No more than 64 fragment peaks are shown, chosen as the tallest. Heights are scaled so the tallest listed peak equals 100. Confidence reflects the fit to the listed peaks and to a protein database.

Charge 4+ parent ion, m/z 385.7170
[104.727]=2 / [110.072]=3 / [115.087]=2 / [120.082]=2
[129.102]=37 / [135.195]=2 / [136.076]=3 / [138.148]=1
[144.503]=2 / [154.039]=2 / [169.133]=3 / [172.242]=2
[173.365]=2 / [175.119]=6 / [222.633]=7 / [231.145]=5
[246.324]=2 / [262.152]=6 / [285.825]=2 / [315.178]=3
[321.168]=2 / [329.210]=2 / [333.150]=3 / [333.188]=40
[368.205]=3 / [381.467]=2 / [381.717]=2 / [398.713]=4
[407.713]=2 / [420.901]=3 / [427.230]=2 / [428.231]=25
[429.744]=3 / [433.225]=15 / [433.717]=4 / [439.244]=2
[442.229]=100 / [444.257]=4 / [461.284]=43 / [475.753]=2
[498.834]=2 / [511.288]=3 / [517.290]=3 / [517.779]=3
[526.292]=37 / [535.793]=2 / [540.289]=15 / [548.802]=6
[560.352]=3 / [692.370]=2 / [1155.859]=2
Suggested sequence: RGPGASRGGSPVKASR, confident
Calculated monoisotopic mass: 1538.8390 Da
Precursor mass error: -0.0 ppm
Matched intensity: 62%
Cleavages seen: 11 of 15
Organism: Homo sapiens
Measured neutral mass: 1538.839 Da
Assigned peaks: 175.12 y1 +R | 262.15 y2 +S | 333.19 y3 +A | 461.28 y4 +K | 231.15 y4^2 | 560.35 y5 +V | 329.21 y6^2 +P | 429.74 y9^2 +GGS | 692.37 y15^2 | 368.21 b4 | 439.24 b5 +A | 398.71 b9^2 | 442.23 b10^2 +S | 540.29 b12^2 +PV | 315.18 y3-H2O | 444.26 y4-NH3 | 222.63 y4-NH3^2 | 433.23 b10-H2O^2 | 433.72 b10-NH3^2

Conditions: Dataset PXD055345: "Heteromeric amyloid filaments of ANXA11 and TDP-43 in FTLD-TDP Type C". The sample derives from Homo sapiens. Conditions of this sample: material: prefrontal cortex, sarkosyl-insoluble filament extract; clinical group: FTLD-TDP type C; extract: sarkosyl-insoluble, chymotrypsin digest; fraction: 5. The protein sample was treated with chymotrypsin for digestion. The fragmentation method was HCD, and the measurements were made on Q Exactive Plus.